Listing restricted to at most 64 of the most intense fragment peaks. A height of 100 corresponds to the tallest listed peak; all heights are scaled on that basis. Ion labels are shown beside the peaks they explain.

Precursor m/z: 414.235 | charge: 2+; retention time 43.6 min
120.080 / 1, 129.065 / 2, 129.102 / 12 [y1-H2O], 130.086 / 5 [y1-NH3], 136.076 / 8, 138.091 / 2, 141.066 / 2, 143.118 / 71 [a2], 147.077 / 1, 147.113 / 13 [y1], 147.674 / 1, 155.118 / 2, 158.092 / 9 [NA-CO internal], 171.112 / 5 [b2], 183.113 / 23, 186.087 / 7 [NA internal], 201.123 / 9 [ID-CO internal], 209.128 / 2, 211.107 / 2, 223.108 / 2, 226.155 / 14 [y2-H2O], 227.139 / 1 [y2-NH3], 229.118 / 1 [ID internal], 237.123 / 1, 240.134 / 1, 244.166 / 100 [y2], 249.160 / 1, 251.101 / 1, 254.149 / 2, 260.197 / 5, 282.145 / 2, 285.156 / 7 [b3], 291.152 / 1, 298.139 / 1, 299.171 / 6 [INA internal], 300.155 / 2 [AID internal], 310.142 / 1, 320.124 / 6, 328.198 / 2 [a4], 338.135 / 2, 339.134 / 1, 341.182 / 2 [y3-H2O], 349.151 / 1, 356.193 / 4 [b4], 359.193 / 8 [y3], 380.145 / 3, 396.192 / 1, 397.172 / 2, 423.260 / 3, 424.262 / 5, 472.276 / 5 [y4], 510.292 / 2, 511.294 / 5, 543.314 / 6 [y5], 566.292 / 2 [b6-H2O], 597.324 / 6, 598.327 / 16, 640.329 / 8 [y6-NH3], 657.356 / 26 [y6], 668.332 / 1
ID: GINAIDPK (prob. 0.99)
Mods: none | Monoisotopic mass: 826.4549 Da | Explained intensity: 73% | Bonds covered: 6 of 7 | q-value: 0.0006 | Observed mass: 826.455 Da | Order not fixed by the main ion series: G1-I2

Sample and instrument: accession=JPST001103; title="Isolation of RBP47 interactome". Source organism: Arabidopsis thaliana. The peptides result from digestion with trypsin. The instrument in this experiment was LTQ Orbitrap.